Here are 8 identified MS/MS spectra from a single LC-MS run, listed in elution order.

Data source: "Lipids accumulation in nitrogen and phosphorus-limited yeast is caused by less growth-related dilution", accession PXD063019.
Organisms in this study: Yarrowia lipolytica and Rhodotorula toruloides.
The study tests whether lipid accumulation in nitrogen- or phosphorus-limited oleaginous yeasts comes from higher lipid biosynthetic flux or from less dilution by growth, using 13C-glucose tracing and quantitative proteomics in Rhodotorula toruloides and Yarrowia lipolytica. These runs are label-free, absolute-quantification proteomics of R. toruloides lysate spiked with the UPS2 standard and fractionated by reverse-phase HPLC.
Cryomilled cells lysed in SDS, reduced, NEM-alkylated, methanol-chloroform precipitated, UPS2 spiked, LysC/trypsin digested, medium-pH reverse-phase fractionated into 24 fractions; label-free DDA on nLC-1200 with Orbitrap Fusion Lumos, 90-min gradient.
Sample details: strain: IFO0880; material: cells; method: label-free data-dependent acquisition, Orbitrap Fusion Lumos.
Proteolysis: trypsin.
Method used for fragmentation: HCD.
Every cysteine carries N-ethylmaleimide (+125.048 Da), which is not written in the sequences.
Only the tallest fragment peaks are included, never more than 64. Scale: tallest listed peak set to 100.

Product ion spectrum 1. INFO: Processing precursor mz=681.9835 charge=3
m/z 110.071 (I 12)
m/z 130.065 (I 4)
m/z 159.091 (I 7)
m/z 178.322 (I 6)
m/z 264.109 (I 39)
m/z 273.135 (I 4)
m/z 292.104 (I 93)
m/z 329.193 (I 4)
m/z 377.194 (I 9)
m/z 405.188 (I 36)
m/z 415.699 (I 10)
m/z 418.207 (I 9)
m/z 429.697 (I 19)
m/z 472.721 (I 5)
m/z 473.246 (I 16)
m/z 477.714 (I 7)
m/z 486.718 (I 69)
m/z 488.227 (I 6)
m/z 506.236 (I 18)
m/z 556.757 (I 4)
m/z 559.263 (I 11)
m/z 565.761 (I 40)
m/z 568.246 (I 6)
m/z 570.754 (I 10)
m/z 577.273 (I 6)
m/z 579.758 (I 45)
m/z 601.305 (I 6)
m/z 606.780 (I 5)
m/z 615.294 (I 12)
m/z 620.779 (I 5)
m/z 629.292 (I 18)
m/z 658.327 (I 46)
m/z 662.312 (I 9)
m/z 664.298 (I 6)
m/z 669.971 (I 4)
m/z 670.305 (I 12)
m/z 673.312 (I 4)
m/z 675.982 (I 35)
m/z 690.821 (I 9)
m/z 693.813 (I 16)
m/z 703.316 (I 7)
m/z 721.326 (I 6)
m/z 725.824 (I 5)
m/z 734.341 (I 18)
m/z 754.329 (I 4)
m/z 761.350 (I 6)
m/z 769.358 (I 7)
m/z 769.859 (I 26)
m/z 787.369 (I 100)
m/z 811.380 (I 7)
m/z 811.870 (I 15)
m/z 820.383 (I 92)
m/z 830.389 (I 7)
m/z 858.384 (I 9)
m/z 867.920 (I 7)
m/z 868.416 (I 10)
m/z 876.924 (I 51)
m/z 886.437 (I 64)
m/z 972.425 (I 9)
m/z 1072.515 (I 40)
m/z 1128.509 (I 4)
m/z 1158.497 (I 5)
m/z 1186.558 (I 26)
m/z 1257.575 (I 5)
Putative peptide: D[Dehydrated]GHLTASGHNWVEGQGSGPR (prob. 85%)
Molecular formula: C86H126N30O29
Intensity explained: 89%
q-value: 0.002
Marked peaks:
m/z 110.071 (I 12) H immonium
m/z 130.065 (I 4) ?
m/z 159.091 (I 7) W immonium
m/z 178.322 (I 6) ?
m/z 264.109 (I 39) a3
m/z 273.135 (I 4) ?
m/z 292.104 (I 93) b3
m/z 329.193 (I 4) y3
m/z 377.194 (I 9) a4
m/z 405.188 (I 36) b4
m/z 415.699 (I 10) ?
m/z 418.207 (I 9) ?
m/z 429.697 (I 19) b9^2
m/z 472.721 (I 5) ?
m/z 473.246 (I 16) y5
m/z 477.714 (I 7) b10-H2O^2
m/z 486.718 (I 69) b10^2
m/z 488.227 (I 6) b5-H2O
m/z 506.236 (I 18) b5
m/z 556.757 (I 4) ?
m/z 559.263 (I 11) b6-H2O
m/z 565.761 (I 40) ?
m/z 568.246 (I 6) ?
m/z 570.754 (I 10) b11-H2O^2
m/z 577.273 (I 6) b6
m/z 579.758 (I 45) b11^2
m/z 601.305 (I 6) y6
m/z 606.780 (I 5) ?
m/z 615.294 (I 12) ?
m/z 620.779 (I 5) b12-NH3^2
m/z 629.292 (I 18) b12^2
m/z 658.327 (I 46) y7
m/z 662.312 (I 9) y12^2
m/z 664.298 (I 6) b7
m/z 669.971 (I 4) ?
m/z 670.305 (I 12) ?
m/z 673.312 (I 4) ?
m/z 675.982 (I 35) parent-H2O^3
m/z 690.821 (I 9) y13^2
m/z 693.813 (I 16) b13^2
m/z 703.316 (I 7) b8-H2O
m/z 721.326 (I 6) b8
m/z 725.824 (I 5) y14-NH3^2
m/z 734.341 (I 18) y14^2
m/z 754.329 (I 4) ?
m/z 761.350 (I 6) y15-NH3^2
m/z 769.358 (I 7) y8-H2O
m/z 769.859 (I 26) y15^2
m/z 787.369 (I 100) y8
m/z 811.380 (I 7) y16-H2O^2
m/z 811.870 (I 15) y16-NH3^2
m/z 820.383 (I 92) y16^2
m/z 830.389 (I 7) a9
m/z 858.384 (I 9) b9
m/z 867.920 (I 7) y17-H2O^2
m/z 868.416 (I 10) y17-H2O^2 isotope
m/z 876.924 (I 51) y17^2
m/z 886.437 (I 64) y9
m/z 972.425 (I 9) b10
m/z 1072.515 (I 40) y10
m/z 1128.509 (I 4) ?
m/z 1158.497 (I 5) b11
m/z 1186.558 (I 26) y11
m/z 1257.575 (I 5) b12

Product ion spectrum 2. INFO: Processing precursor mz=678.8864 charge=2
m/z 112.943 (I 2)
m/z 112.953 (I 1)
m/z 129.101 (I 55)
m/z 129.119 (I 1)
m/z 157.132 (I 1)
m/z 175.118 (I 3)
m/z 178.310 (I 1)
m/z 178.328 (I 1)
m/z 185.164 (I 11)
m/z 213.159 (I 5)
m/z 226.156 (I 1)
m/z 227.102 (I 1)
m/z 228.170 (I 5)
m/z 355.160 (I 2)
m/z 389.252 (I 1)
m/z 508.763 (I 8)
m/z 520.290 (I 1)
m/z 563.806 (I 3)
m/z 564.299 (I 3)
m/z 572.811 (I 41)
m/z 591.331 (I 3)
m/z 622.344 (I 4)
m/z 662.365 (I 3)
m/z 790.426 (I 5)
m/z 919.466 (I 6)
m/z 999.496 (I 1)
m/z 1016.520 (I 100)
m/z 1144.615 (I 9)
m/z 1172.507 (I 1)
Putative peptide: IVKPEQAAMTIR (prob. 99%)
Molecular formula: C59H105N17O17S
Intensity explained: 77%
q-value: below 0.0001
Marked peaks:
m/z 112.943 (I 2) ?
m/z 112.953 (I 1) ?
m/z 129.101 (I 55) ?
m/z 129.119 (I 1) ?
m/z 157.132 (I 1) ?
m/z 175.118 (I 3) y1
m/z 178.310 (I 1) ?
m/z 178.328 (I 1) ?
m/z 185.164 (I 11) a2
m/z 213.159 (I 5) b2
m/z 226.156 (I 1) KP internal
m/z 227.102 (I 1) PE internal
m/z 228.170 (I 5) VK internal
m/z 355.160 (I 2) PEQ internal
m/z 389.252 (I 1) y3
m/z 508.763 (I 8) y9^2
m/z 520.290 (I 1) y4
m/z 563.806 (I 3) y10-H2O^2
m/z 564.299 (I 3) y10-NH3^2
m/z 572.811 (I 41) y10^2
m/z 591.331 (I 3) y5
m/z 622.344 (I 4) y11^2
m/z 662.365 (I 3) y6
m/z 790.426 (I 5) y7
m/z 919.466 (I 6) y8
m/z 999.496 (I 1) y9-NH3
m/z 1016.520 (I 100) y9
m/z 1144.615 (I 9) y10
m/z 1172.507 (I 1) ?

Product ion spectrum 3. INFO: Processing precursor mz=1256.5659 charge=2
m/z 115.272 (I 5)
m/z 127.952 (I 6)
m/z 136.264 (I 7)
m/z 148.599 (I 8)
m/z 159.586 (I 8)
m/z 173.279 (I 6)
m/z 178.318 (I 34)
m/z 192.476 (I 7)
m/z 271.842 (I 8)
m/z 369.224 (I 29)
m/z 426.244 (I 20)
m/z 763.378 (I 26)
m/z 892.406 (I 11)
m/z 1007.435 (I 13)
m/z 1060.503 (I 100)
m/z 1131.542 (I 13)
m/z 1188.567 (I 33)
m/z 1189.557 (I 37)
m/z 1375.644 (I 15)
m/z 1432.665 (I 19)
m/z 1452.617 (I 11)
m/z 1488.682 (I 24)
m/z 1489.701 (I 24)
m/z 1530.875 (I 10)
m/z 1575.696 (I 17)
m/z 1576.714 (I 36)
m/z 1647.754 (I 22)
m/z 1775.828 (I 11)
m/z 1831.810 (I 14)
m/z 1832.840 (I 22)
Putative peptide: FAGGNSFGGAASGGWGAPAQ[Deamidated]SSYGPPR (prob. 90%)
Molecular formula: C111H154N32O36
Intensity explained: 52%
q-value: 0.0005
Taxon: Rhodotorula toruloides
Marked peaks:
m/z 115.272 (I 5) ?
m/z 127.952 (I 6) ?
m/z 136.264 (I 7) ?
m/z 148.599 (I 8) ?
m/z 159.586 (I 8) ?
m/z 173.279 (I 6) ?
m/z 178.318 (I 34) ?
m/z 192.476 (I 7) ?
m/z 271.842 (I 8) ?
m/z 369.224 (I 29) y3
m/z 426.244 (I 20) y4
m/z 763.378 (I 26) y7
m/z 892.406 (I 11) y8
m/z 1007.435 (I 13) b12-NH3
m/z 1060.503 (I 100) y10
m/z 1131.542 (I 13) y11
m/z 1188.567 (I 33) y12
m/z 1189.557 (I 37) ?
m/z 1375.644 (I 15) ?
m/z 1432.665 (I 19) ?
m/z 1452.617 (I 11) b17
m/z 1488.682 (I 24) y15
m/z 1489.701 (I 24) ?
m/z 1530.875 (I 10) ?
m/z 1575.696 (I 17) y16
m/z 1576.714 (I 36) ?
m/z 1647.754 (I 22) ?
m/z 1775.828 (I 11) ?
m/z 1831.810 (I 14) y20
m/z 1832.840 (I 22) ?

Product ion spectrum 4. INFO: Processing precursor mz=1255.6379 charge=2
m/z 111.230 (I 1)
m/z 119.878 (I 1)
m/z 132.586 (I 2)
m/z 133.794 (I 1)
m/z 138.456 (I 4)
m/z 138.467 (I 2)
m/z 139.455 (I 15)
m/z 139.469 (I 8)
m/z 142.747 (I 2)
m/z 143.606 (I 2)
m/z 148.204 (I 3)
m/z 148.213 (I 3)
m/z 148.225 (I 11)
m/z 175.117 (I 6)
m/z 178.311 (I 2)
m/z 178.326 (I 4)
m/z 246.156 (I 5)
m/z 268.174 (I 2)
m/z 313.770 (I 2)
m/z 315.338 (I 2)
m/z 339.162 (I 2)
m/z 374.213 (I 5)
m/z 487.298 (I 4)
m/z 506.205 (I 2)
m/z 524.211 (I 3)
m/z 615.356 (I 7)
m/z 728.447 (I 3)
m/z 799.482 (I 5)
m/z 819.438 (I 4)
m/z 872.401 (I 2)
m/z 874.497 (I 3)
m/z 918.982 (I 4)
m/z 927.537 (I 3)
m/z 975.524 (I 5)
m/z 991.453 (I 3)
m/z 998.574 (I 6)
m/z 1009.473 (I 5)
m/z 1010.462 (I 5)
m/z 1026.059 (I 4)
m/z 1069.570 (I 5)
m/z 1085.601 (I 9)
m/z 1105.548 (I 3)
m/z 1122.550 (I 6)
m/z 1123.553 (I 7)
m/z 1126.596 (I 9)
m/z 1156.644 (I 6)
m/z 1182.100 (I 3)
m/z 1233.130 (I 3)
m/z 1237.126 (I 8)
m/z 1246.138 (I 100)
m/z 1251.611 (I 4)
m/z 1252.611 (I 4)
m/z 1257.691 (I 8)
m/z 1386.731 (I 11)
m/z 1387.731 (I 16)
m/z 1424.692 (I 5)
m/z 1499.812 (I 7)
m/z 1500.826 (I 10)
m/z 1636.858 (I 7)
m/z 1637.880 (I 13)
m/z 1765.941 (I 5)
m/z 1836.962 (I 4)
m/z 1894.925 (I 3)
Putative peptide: EQNSTLAQ[Deamidated]HLETASAQAIQLQAR via the M+1 peak (prob. 90%)
Molecular formula: C104H173N33O39
Intensity explained: 69%
Marked peaks:
m/z 111.230 (I 1) ?
m/z 119.878 (I 1) ?
m/z 132.586 (I 2) ?
m/z 133.794 (I 1) ?
m/z 138.456 (I 4) ?
m/z 138.467 (I 2) ?
m/z 139.455 (I 15) ?
m/z 139.469 (I 8) ?
m/z 142.747 (I 2) ?
m/z 143.606 (I 2) ?
m/z 148.204 (I 3) ?
m/z 148.213 (I 3) ?
m/z 148.225 (I 11) ?
m/z 175.117 (I 6) y1
m/z 178.311 (I 2) ?
m/z 178.326 (I 4) ?
m/z 246.156 (I 5) y2
m/z 268.174 (I 2) ?
m/z 313.770 (I 2) ?
m/z 315.338 (I 2) ?
m/z 339.162 (I 2) ?
m/z 374.213 (I 5) y3
m/z 487.298 (I 4) y4
m/z 506.205 (I 2) ?
m/z 524.211 (I 3) ?
m/z 615.356 (I 7) y5
m/z 728.447 (I 3) y6
m/z 799.482 (I 5) y7
m/z 819.438 (I 4) ?
m/z 872.401 (I 2) ?
m/z 874.497 (I 3) ?
m/z 918.982 (I 4) y17^2
m/z 927.537 (I 3) y8
m/z 975.524 (I 5) y18^2
m/z 991.453 (I 3) ?
m/z 998.574 (I 6) y9
m/z 1009.473 (I 5) ?
m/z 1010.462 (I 5) b9
m/z 1026.059 (I 4) y19^2
m/z 1069.570 (I 5) y20^2
m/z 1085.601 (I 9) y10
m/z 1105.548 (I 3) b10-H2O
m/z 1122.550 (I 6) ?
m/z 1123.553 (I 7) b10
m/z 1126.596 (I 9) y21^2
m/z 1156.644 (I 6) y11
m/z 1182.100 (I 3) y22-NH3^2
m/z 1233.130 (I 3) ?
m/z 1237.126 (I 8) ?
m/z 1246.138 (I 100) parent-H2O^2
m/z 1251.611 (I 4) ?
m/z 1252.611 (I 4) ?
m/z 1257.691 (I 8) y12
m/z 1386.731 (I 11) y13
m/z 1387.731 (I 16) y13 isotope
m/z 1424.692 (I 5) b13
m/z 1499.812 (I 7) y14
m/z 1500.826 (I 10) y14 isotope
m/z 1636.858 (I 7) y15
m/z 1637.880 (I 13) ?
m/z 1765.941 (I 5) y16
m/z 1836.962 (I 4) y17
m/z 1894.925 (I 3) b18

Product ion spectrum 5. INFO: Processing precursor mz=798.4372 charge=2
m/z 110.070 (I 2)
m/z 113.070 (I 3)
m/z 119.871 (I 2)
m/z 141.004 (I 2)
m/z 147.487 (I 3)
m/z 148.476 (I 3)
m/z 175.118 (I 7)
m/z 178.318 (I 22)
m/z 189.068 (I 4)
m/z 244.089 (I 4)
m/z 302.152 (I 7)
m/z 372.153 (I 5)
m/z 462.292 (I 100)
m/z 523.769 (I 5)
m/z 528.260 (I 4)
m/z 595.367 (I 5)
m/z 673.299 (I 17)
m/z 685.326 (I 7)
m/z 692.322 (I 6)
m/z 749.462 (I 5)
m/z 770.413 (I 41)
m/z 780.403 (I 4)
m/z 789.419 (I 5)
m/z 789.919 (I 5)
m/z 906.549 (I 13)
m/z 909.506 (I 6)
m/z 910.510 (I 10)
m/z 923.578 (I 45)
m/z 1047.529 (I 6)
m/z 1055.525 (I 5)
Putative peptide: GMLAGQDPTIAPLRR (prob. 90%)
Molecular formula: C68H118N22O20S
Intensity explained: 61%
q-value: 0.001
Marked peaks:
m/z 110.070 (I 2) ?
m/z 113.070 (I 3) ?
m/z 119.871 (I 2) ?
m/z 141.004 (I 2) ?
m/z 147.487 (I 3) ?
m/z 148.476 (I 3) ?
m/z 175.118 (I 7) y1
m/z 178.318 (I 22) ?
m/z 189.068 (I 4) b2
m/z 244.089 (I 4) ?
m/z 302.152 (I 7) b3
m/z 372.153 (I 5) AGQD internal
m/z 462.292 (I 100) y8^2
m/z 523.769 (I 5) ?
m/z 528.260 (I 4) ?
m/z 595.367 (I 5) y5-NH3
m/z 673.299 (I 17) b7
m/z 685.326 (I 7) ?
m/z 692.322 (I 6) ?
m/z 749.462 (I 5) ?
m/z 770.413 (I 41) ?
m/z 780.403 (I 4) ?
m/z 789.419 (I 5) parent-H2O^2
m/z 789.919 (I 5) parent-NH3^2
m/z 906.549 (I 13) y8-NH3
m/z 909.506 (I 6) ?
m/z 910.510 (I 10) ?
m/z 923.578 (I 45) y8
m/z 1047.529 (I 6) ?
m/z 1055.525 (I 5) b11

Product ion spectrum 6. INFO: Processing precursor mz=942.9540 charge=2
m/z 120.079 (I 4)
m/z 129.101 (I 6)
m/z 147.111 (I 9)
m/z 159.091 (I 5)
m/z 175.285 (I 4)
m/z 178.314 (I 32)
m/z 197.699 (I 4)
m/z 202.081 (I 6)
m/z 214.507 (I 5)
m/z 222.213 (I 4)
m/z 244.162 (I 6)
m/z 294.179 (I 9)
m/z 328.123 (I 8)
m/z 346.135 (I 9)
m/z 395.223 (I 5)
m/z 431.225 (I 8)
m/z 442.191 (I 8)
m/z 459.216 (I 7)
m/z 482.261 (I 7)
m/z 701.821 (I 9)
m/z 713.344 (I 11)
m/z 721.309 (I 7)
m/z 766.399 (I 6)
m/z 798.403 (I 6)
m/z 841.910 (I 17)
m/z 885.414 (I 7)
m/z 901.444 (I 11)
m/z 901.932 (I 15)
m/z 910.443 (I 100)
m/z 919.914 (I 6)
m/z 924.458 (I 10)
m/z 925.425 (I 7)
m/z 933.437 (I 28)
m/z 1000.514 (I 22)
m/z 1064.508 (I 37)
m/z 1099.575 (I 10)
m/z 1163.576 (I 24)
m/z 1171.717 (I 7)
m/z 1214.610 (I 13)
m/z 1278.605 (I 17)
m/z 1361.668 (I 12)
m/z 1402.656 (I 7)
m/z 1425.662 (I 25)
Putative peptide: NSSGLFDVGHM[Oxidation]IQSTFK via the M+1 peak (prob. 85%) or NSSGLFDVGH[Oxidation]MIQSTFK via the M+1 peak (prob. 10%)
The peaks do not settle the modification site.
Molecular formula: C82H126N22O27S
Intensity explained: 79%
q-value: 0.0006
Marked peaks (best match):
m/z 120.079 (I 4) F immonium
m/z 129.101 (I 6) y1-H2O
m/z 147.111 (I 9) y1
m/z 159.091 (I 5) ?
m/z 175.285 (I 4) ?
m/z 178.314 (I 32) ?
m/z 197.699 (I 4) ?
m/z 202.081 (I 6) b2
m/z 214.507 (I 5) ?
m/z 222.213 (I 4) ?
m/z 244.162 (I 6) ?
m/z 294.179 (I 9) y2
m/z 328.123 (I 8) b4-H2O
m/z 346.135 (I 9) b4
m/z 395.223 (I 5) y3
m/z 431.225 (I 8) a5
m/z 442.191 (I 8) b5-NH3
m/z 459.216 (I 7) b5
m/z 482.261 (I 7) y4
m/z 701.821 (I 9) b13^2
m/z 713.344 (I 11) y12^2
m/z 721.309 (I 7) b7
m/z 766.399 (I 6) y14-CH4SO^2
m/z 798.403 (I 6) y14^2
m/z 841.910 (I 17) y15^2
m/z 885.414 (I 7) y16^2
m/z 901.444 (I 11) ?
m/z 901.932 (I 15) ?
m/z 910.443 (I 100) parent-CH4SO^2
m/z 919.914 (I 6) ?
m/z 924.458 (I 10) ?
m/z 925.425 (I 7) ?
m/z 933.437 (I 28) parent-H2O^2
m/z 1000.514 (I 22) y9-CH4SO
m/z 1064.508 (I 37) y9
m/z 1099.575 (I 10) y10-CH4SO
m/z 1163.576 (I 24) y10
m/z 1171.717 (I 7) ?
m/z 1214.610 (I 13) y11-CH4SO
m/z 1278.605 (I 17) y11
m/z 1361.668 (I 12) y12-CH4SO
m/z 1402.656 (I 7) b13
m/z 1425.662 (I 25) y12

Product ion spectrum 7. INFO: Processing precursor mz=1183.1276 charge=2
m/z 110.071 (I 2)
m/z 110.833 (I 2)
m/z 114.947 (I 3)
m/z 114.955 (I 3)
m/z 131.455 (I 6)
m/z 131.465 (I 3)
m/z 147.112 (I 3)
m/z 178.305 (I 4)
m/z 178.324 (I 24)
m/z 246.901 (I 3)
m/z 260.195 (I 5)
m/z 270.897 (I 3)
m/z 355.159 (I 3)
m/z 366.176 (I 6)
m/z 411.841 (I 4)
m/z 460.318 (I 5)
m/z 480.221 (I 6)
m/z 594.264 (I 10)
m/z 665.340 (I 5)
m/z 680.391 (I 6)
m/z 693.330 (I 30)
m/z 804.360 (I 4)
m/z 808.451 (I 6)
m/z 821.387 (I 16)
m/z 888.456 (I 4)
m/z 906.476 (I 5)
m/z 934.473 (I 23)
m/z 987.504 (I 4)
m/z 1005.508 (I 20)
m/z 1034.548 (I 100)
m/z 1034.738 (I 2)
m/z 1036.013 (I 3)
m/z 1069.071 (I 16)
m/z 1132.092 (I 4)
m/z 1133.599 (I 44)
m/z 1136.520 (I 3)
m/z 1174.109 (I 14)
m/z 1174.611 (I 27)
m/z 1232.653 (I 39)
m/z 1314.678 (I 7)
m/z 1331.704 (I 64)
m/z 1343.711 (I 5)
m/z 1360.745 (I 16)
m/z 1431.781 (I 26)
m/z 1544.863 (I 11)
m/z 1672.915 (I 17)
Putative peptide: LDHNNVQLAQVVPEQGYSILK (prob. 99%)
Molecular formula: C105H169N29O33
Intensity explained: 74%
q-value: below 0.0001
Taxon: Rhodotorula toruloides
Marked peaks:
m/z 110.071 (I 2) H immonium
m/z 110.833 (I 2) ?
m/z 114.947 (I 3) ?
m/z 114.955 (I 3) ?
m/z 131.455 (I 6) ?
m/z 131.465 (I 3) ?
m/z 147.112 (I 3) y1
m/z 178.305 (I 4) ?
m/z 178.324 (I 24) ?
m/z 246.901 (I 3) ?
m/z 260.195 (I 5) y2
m/z 270.897 (I 3) ?
m/z 355.159 (I 3) PEQ internal
m/z 366.176 (I 6) b3
m/z 411.841 (I 4) ?
m/z 460.318 (I 5) ?
m/z 480.221 (I 6) b4
m/z 594.264 (I 10) b5
m/z 665.340 (I 5) ?
m/z 680.391 (I 6) y6
m/z 693.330 (I 30) b6
m/z 804.360 (I 4) b7-NH3
m/z 808.451 (I 6) y7
m/z 821.387 (I 16) b7
m/z 888.456 (I 4) ?
m/z 906.476 (I 5) a8
m/z 934.473 (I 23) b8
m/z 987.504 (I 4) b9-H2O
m/z 1005.508 (I 20) b9
m/z 1034.548 (I 100) y9
m/z 1034.738 (I 2) ?
m/z 1036.013 (I 3) ?
m/z 1069.071 (I 16) y19^2
m/z 1132.092 (I 4) ?
m/z 1133.599 (I 44) ?
m/z 1136.520 (I 3) ?
m/z 1174.109 (I 14) parent-H2O^2
m/z 1174.611 (I 27) parent-NH3^2
m/z 1232.653 (I 39) ?
m/z 1314.678 (I 7) b12-NH3
m/z 1331.704 (I 64) b12
m/z 1343.711 (I 5) y12-NH3
m/z 1360.745 (I 16) y12
m/z 1431.781 (I 26) y13
m/z 1544.863 (I 11) y14
m/z 1672.915 (I 17) y15

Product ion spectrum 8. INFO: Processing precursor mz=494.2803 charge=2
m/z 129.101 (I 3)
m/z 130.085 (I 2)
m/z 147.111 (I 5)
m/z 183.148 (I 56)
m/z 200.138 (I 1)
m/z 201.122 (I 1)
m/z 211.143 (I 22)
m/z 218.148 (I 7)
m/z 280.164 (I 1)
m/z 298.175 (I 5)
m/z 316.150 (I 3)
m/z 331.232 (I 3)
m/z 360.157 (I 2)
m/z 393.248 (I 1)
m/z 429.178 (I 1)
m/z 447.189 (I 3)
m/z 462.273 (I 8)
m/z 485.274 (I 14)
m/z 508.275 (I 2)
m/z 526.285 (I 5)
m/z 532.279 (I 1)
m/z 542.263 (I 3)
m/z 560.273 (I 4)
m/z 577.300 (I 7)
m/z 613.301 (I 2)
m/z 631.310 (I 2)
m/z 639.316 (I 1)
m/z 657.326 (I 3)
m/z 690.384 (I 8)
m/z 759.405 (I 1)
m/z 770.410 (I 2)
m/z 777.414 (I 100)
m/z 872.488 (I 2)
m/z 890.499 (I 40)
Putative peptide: PLSLDMLAK (prob. 99%)
Molecular formula: C44H78N10O13S
Intensity explained: 97%
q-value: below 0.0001
Marked peaks:
m/z 129.101 (I 3) y1-H2O
m/z 130.085 (I 2) y1-NH3
m/z 147.111 (I 5) y1
m/z 183.148 (I 56) a2
m/z 200.138 (I 1) y2-H2O
m/z 201.122 (I 1) y2-NH3
m/z 211.143 (I 22) b2
m/z 218.148 (I 7) y2
m/z 280.164 (I 1) b3-H2O
m/z 298.175 (I 5) b3
m/z 316.150 (I 3) SLD internal
m/z 331.232 (I 3) y3
m/z 360.157 (I 2) LDM internal
m/z 393.248 (I 1) b4-H2O
m/z 429.178 (I 1) ?
m/z 447.189 (I 3) SLDM internal
m/z 462.273 (I 8) y4
m/z 485.274 (I 14) parent-H2O^2
m/z 508.275 (I 2) b5-H2O
m/z 526.285 (I 5) b5
m/z 532.279 (I 1) ?
m/z 542.263 (I 3) ?
m/z 560.273 (I 4) y5-NH3
m/z 577.300 (I 7) y5
m/z 613.301 (I 2) ?
m/z 631.310 (I 2) ?
m/z 639.316 (I 1) b6-H2O
m/z 657.326 (I 3) b6
m/z 690.384 (I 8) y6
m/z 759.405 (I 1) y7-H2O
m/z 770.410 (I 2) b7
m/z 777.414 (I 100) y7
m/z 872.488 (I 2) y8-H2O
m/z 890.499 (I 40) y8